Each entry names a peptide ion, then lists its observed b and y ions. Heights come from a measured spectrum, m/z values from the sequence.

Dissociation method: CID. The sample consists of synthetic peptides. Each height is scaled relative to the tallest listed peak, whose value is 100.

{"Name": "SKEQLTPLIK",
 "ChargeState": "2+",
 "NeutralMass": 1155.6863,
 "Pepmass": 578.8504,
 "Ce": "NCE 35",
 "peakList": {"216.134": [22, "b2"], "260.197": [11, "y2"], "286.194": [3, "y5 2+"], "342.736": [1, "y6 2+"], "345.177": [15, "b3"], "373.281": [2, "y3"], "392.714": [2, "b7 2+"], "449.256": [2, "b8 2+"], "470.334": [50, "y4"], "471.287": [12, "y8 2+"], "473.235": [5, "b4"], "505.798": [2, "b9 2+"], "535.334": [15, "y9 2+"], "571.381": [42, "y5"], "586.320": [4, "b5"], "684.465": [32, "y6"], "687.367": [17, "b6"], "784.420": [2, "b7"], "812.524": [44, "y7"], "897.504": [18, "b8"], "941.567": [100, "y8"], "1010.588": [32, "b9"]}}

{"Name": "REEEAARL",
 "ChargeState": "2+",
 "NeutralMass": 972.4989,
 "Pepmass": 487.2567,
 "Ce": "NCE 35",
 "peakList": {"286.151": [10, "b2"], "288.203": [2, "y2"], "308.140": [3, "b5 2+"], "343.659": [2, "b6 2+"], "359.240": [3, "y3"], "409.206": [3, "y7 2+"], "415.194": [27, "b3"], "421.709": [100, "b7 2+"], "544.236": [40, "b4"], "559.320": [24, "y5"], "615.273": [21, "b5"], "686.310": [29, "b6"], "688.362": [15, "y6"], "817.405": [15, "y7"]}}

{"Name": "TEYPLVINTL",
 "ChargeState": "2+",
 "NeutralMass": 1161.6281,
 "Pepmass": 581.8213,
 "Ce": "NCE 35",
 "peakList": {"231.098": [4, "b2"], "233.150": [2, "y2"], "347.193": [8, "y3"], "394.161": [5, "b3"], "460.277": [60, "y4"], "491.214": [1, "b4"], "559.345": [18, "y5"], "604.298": [4, "b5"], "703.366": [100, "b6"], "769.482": [8, "y7"], "816.450": [22, "b7"], "930.493": [2, "b8"], "932.545": [3, "y8"], "1031.541": [4, "b9"]}}

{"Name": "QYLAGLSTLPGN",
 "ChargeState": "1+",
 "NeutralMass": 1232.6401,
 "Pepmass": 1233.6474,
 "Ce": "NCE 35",
 "peakList": {"400.219": [2, "y4"], "405.213": [2, "b3"], "533.272": [2, "b5"], "588.299": [2, "y6"], "646.356": [10, "b6"], "701.383": [1, "y7"], "733.388": [1, "b7"], "758.404": [4, "y8"], "829.441": [3, "y9"], "834.436": [17, "b8"], "942.525": [2, "y10"], "947.520": [100, "b9"], "1044.572": [1, "b10"], "1101.594": [3, "b11"]}}

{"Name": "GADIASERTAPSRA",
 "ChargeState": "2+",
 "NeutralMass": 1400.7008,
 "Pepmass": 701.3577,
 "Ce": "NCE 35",
 "peakList": {"244.093": [2, "b3"], "357.177": [1, "b4"], "379.717": [8, "y7 2+"], "428.214": [1, "b5"], "430.241": [6, "y4"], "487.754": [1, "y9 2+"], "501.278": [5, "y5"], "515.246": [2, "b6"], "523.273": [2, "y10 2+"], "535.267": [3, "b11 2+"], "579.815": [100, "y11 2+"], "602.326": [7, "y6"], "637.328": [5, "y12 2+"], "644.289": [2, "b7"], "656.834": [12, "b13 2+"], "758.427": [3, "y7"], "800.390": [3, "b8"], "901.437": [2, "b9"], "972.474": [8, "b10"]}}

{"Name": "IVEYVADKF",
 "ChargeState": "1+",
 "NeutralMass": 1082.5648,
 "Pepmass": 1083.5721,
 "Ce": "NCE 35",
 "peakList": {"342.202": [12, "b3"], "480.245": [35, "y4"], "505.266": [53, "b4"], "579.314": [29, "y5"], "604.334": [76, "b5"], "675.371": [59, "b6"], "742.377": [65, "y6"], "790.398": [100, "b7"], "871.420": [41, "y7"], "918.493": [76, "b8"]}}

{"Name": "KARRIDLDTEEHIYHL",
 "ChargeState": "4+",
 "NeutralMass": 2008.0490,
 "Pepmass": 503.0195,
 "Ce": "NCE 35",
 "peakList": {"228.127": [1, "y5 3+"], "256.674": [1, "b4 2+"], "269.161": [9, "y2"], "273.158": [6, "y4 2+"], "285.184": [2, "b7 3+"], "314.156": [4, "y7 3+"], "341.687": [19, "y5 2+"], "356.240": [2, "b3"], "357.209": [4, "b9 3+"], "370.730": [39, "b6 2+"], "386.180": [2, "y9 3+"], "400.223": [1, "b10 3+"], "406.208": [22, "y6 2+"], "423.875": [4, "y10 3+"], "427.272": [3, "b7 2+"], "432.224": [17, "y3"], "443.237": [3, "b11 3+"], "462.217": [2, "y11 3+"], "470.730": [46, "y7 2+"], "484.785": [33, "b8 2+"], "488.923": [66, "b12 3+"], "512.342": [2, "b4"], "521.254": [14, "y8 2+"], "526.618": [27, "b13 3+"], "535.309": [6, "b9 2+"], "545.308": [24, "y4"], "551.946": [2, "y13 3+"], "578.767": [3, "y9 2+"], "580.972": [35, "b14 3+"], "599.831": [67, "b10 2+"], "603.980": [2, "y14 3+"], "625.426": [2, "b5"], "626.659": [100, "b15 3+"], "635.309": [15, "y10 2+"], "664.352": [82, "b11 2+"], "682.367": [8, "y5"], "692.823": [7, "y11 2+"], "732.881": [20, "b12 2+"], "740.453": [1, "b6"], "749.365": [2, "y12 2+"], "789.423": [26, "b13 2+"], "811.410": [2, "y6"], "870.955": [50, "b14 2+"], "968.564": [1, "b8"]}}

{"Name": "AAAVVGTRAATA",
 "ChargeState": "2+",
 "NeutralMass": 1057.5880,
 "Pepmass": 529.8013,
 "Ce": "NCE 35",
 "peakList": {"191.103": [32, "y2"], "214.119": [7, "b3"], "262.140": [4, "y3"], "313.187": [25, "b4"], "363.716": [4, "b8 2+"], "399.235": [11, "b9 2+"], "412.255": [39, "b5"], "434.754": [29, "b10 2+"], "458.764": [14, "y10 2+"], "469.277": [21, "b6"], "485.277": [100, "b11 2+"], "489.278": [21, "y5"], "494.283": [14, "y11 2+"], "570.325": [7, "b7"], "590.326": [14, "y6"], "647.347": [54, "y7"], "726.426": [21, "b8"], "746.416": [36, "y8"], "797.463": [21, "b9"], "845.484": [4, "y9"], "868.500": [96, "b10"]}}